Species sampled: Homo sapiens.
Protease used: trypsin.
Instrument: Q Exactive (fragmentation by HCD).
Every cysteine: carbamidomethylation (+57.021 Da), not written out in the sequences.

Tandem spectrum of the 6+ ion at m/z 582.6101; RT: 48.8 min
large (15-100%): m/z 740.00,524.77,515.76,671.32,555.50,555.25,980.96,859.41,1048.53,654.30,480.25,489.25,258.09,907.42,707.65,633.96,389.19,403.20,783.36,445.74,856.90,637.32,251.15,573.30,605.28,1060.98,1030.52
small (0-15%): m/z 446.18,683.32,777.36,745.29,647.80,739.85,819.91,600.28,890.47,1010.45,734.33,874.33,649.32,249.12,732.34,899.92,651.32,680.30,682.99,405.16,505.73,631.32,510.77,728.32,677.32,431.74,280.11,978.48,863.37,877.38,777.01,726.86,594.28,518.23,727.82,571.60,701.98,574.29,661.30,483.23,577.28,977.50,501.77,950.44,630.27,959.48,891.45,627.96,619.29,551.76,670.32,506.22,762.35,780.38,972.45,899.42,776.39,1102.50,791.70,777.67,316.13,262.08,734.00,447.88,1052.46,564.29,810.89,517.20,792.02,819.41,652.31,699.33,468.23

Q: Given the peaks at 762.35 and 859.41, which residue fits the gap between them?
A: Measured gap 97.06 versus residue mass 97.05: a match to proline (P).

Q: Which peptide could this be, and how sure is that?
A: LHNFHQLSAPQPCFTFSHPNRDPMIDNNR
Match probability: 0.99

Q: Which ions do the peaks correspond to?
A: {"y18(3+)": 740.00, "b9(2+)": 524.77, "b9-18(2+)": 515.76, "y11(2+)": 671.32, "y16(2+)": 980.96, "y7": 859.41, "b9": 1048.53, "y16(3+)": 654.30, "b8-18(2+)": 480.25, "b8(2+)": 489.25, "internal-PC": 258.09, "y15(2+)": 907.42, "y17(3+)": 707.65, "b6(2+)": 389.19, "y3": 403.20, "y13(2+)": 783.36, "b7(2+)": 445.74, "y14(2+)": 856.90, "b11(2+)": 637.32, "b2": 251.15, "b10(2+)": 573.30, "y15(3+)": 605.28, "y17(2+)": 1060.98, "b9-18": 1030.52, "y12(2+)": 739.85, "b7": 890.47, "b5": 649.32, "internal-FT": 249.12, "internal-PCF": 405.16, "y5": 631.32, "y4": 518.23, "y14(3+)": 571.60, "internal-PNRD": 483.23, "b8": 977.50, "internal-PQPCF": 630.27, "b8-18": 959.48, "y6": 762.35, "y16-17(2+)": 972.45, "y11(3+)": 447.88, "y17-17(2+)": 1052.46, "b10-18(2+)": 564.29}

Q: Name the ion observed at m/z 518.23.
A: m/z 518.23, ion y4, the last 4 residues (DNNR), charge 1+.

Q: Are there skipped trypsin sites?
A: 1 missed, following R21.